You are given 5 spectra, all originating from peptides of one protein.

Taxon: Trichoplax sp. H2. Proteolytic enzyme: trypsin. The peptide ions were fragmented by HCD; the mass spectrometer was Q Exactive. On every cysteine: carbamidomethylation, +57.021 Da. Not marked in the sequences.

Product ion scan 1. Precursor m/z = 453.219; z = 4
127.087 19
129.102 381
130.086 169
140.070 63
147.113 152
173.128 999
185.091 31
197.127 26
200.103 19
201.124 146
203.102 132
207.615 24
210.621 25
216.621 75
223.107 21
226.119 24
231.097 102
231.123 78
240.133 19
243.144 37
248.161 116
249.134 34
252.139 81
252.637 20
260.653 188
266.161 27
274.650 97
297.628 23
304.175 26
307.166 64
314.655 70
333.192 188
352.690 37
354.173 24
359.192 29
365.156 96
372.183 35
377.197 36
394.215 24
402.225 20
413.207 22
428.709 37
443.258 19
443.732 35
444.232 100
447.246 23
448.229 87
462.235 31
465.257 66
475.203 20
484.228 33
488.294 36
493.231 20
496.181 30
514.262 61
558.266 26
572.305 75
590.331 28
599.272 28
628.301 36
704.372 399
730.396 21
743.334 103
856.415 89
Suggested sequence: KHQAMQTEIDNHETK, confident, 99%
Peaks accounted for:
129.102 → y1-H2O
130.086 → y1-NH3
147.113 → y1
248.161 → y2
249.134 → b2-NH3
266.161 → b2
314.655 → y5²⁺
354.173 → b6-NH3²⁺
359.192 → y3-H2O
377.197 → y3
394.215 → b3
413.207 → b7²⁺
428.709 → y7²⁺
447.246 → b4-H2O
448.229 → b4-NH3
465.257 → b4
484.228 → y8-H2O²⁺
493.231 → y8²⁺
496.181 → int(DNHE)
514.262 → y4
599.272 → y10-NH3²⁺
628.301 → y5
743.334 → y6
856.415 → y7

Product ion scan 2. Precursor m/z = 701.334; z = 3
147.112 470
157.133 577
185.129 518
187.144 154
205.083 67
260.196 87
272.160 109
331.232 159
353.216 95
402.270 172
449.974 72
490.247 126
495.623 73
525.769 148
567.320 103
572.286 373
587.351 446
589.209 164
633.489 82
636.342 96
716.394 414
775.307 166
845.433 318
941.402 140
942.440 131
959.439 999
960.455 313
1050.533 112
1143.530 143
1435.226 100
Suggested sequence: LASVKDDDDPSNEENAAAIK, confident, 99%
Peaks accounted for:
147.112 → y1
157.133 → a2
185.129 → b2
260.196 → y2
272.160 → b3
331.232 → y3
353.216 → b4-H2O
402.270 → y4
572.286 → y11²⁺
587.351 → y6
716.394 → y7
845.433 → y8
942.440 → y9-NH3
959.439 → b9
1143.530 → b11

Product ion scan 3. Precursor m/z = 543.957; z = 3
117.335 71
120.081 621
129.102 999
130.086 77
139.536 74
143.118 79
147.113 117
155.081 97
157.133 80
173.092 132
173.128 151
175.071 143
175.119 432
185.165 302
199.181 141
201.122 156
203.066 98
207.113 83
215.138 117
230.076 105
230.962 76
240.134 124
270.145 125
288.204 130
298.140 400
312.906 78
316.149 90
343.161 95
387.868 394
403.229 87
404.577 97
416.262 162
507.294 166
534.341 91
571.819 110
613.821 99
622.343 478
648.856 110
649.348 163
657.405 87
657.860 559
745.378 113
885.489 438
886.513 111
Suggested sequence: DSLATEKNNLQQLR, confident, 99%
Peaks accounted for:
155.081 → int(AT-H2O)
173.092 → int(AT)
173.128 → int(SL-CO)
175.071 → a2
175.119 → y1
201.122 → int(SL)
203.066 → b2
288.204 → y2
298.140 → b3-H2O
316.149 → b3
416.262 → y3
507.294 → y8²⁺
571.819 → y9²⁺
613.821 → y10-NH3²⁺
622.343 → y10²⁺
648.856 → y11-H2O²⁺
649.348 → y11-NH3²⁺
657.405 → y5
657.860 → y11²⁺
745.378 → b7
885.489 → y7

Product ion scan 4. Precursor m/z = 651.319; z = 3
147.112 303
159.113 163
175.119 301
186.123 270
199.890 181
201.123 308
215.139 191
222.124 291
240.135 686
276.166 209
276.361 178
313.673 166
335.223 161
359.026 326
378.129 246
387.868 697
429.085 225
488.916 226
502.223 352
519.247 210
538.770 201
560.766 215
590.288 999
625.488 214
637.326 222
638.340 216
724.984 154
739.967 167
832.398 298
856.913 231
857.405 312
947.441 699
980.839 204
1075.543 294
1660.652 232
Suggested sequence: (pyro)-QKFDDFLKDLEANETR, confident, 99%
Peaks accounted for:
175.119 → y1
222.124 → b2-H2O
240.135 → b2
276.166 → y2
378.129 → int(FDD)
502.223 → b4
519.247 → y4
560.766 → b9²⁺
590.288 → y5
856.913 → y14²⁺
947.441 → y8
1075.543 → y9

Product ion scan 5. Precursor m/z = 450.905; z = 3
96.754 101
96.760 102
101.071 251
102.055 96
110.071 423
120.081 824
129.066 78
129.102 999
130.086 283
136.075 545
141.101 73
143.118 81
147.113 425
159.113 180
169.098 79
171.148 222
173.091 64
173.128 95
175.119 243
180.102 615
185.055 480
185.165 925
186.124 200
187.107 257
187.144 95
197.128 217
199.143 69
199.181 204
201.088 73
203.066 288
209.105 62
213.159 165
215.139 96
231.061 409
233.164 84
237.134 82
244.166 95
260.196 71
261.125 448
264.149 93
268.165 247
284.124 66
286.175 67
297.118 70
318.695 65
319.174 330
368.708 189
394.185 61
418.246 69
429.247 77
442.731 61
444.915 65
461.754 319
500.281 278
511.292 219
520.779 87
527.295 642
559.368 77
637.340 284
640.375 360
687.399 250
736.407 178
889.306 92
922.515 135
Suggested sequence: DDVVSVVHAANPK, confident, 99%
Peaks accounted for:
110.071 → imm. H
129.102 → y1-H2O
130.086 → y1-NH3
147.113 → y1
203.066 → a2
231.061 → b2
244.166 → y2
268.165 → int(VVS-H2O)
286.175 → int(VVS)
319.174 → y6²⁺
368.708 → y7²⁺
394.185 → int(HAAN)
418.246 → y8²⁺
429.247 → y4
461.754 → y9²⁺
500.281 → y5
511.292 → y10²⁺
637.340 → y6
736.407 → y7
922.515 → y9

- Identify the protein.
  SH3 domain-containing protein (TRIADDRAFT_59818, B3S6I6, Trichoplax adhaerens).